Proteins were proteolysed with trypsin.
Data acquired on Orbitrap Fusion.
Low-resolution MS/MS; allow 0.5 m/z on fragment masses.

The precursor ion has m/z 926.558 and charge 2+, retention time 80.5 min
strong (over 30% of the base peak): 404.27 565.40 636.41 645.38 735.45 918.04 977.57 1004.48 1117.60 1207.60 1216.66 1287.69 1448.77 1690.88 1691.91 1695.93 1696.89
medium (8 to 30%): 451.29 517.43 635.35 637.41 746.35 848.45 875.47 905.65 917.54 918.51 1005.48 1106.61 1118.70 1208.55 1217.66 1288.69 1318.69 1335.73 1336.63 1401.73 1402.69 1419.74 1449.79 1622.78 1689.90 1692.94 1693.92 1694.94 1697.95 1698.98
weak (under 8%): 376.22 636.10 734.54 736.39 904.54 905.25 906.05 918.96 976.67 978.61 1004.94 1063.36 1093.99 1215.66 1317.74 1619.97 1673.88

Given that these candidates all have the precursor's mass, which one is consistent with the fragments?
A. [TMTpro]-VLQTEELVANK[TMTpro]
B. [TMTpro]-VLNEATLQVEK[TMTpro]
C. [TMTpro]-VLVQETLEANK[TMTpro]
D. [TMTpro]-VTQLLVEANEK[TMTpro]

Option A.

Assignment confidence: almost certain
Marked peaks:
1216.66,b8+
636.41,y3+
1448.77,y10+
1117.60,b7+
565.40,y2+
1287.69,b9+
404.27,b1+
735.45,y4+
1207.60,y8+
1004.48,b6+
977.57,y6+
645.38,b3+
1335.73,y9+
875.47,b5+
1217.66,b8+ M+1
917.54,p-H2O++
848.45,y5+
1401.73,b10+
1449.79,y10+ M+1
451.29,y1+
517.43,b2+
1288.69,b9+ M+1
1106.61,y7+
1402.69,b10+ M+1
1208.55,y8+ M+1
637.41,y3+ M+1
746.35,b4+
1318.69,y9-NH3+
1336.63,y9+ M+1
1118.70,b7+ M+1
376.22,a1+
736.39,y4+ M+1
1317.74,y9-H2O+
978.61,y6+ M+1